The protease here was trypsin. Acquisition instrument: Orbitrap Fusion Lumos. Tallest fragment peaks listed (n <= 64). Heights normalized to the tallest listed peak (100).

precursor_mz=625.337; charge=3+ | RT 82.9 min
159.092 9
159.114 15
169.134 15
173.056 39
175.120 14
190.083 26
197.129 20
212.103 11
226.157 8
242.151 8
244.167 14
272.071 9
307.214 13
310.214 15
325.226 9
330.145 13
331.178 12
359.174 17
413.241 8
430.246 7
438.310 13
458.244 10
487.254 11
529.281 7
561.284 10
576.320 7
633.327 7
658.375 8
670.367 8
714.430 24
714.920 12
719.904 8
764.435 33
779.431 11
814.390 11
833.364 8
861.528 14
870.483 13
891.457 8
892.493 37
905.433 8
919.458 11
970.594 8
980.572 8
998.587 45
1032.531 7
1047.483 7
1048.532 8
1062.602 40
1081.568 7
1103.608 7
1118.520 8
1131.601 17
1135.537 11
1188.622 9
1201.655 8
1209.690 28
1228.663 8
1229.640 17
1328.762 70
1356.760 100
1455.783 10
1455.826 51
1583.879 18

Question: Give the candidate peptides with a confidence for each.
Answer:
- KPVIIYFHPGGFVAGTGN (confidence 99%)

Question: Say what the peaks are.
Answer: 1356.760 [b12]; 1328.762 [a12]; 1455.826 [b13]; 998.587 [b8]; 173.056 [y2-NH3]; 1209.690 [b11]; 190.083 [y2]; 1583.879 [b15]; 359.174 [PGGF internal]; 310.214 [PVI internal]; 861.528 [b7]; 307.214 [b3-H2O]; 438.310 [b4]; 330.145 [y4-H2O]; 212.103 [PGG internal]; 458.244 [PGGFV internal]; 561.284 [IYFH internal]; 325.226 [b3]; 719.904 [b13-NH3++]; 980.572 [b8-H2O]; 970.594 [a8]; 226.157 [b2]; 670.367 [b12-NH3++]; 529.281 [PGGFVA internal]

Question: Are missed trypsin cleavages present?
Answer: Missed cleavages: none.

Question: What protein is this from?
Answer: Carboxylic ester hydrolase (g.39966, A0A1B6F8S3, Cuerna arida), residues 122 to 139.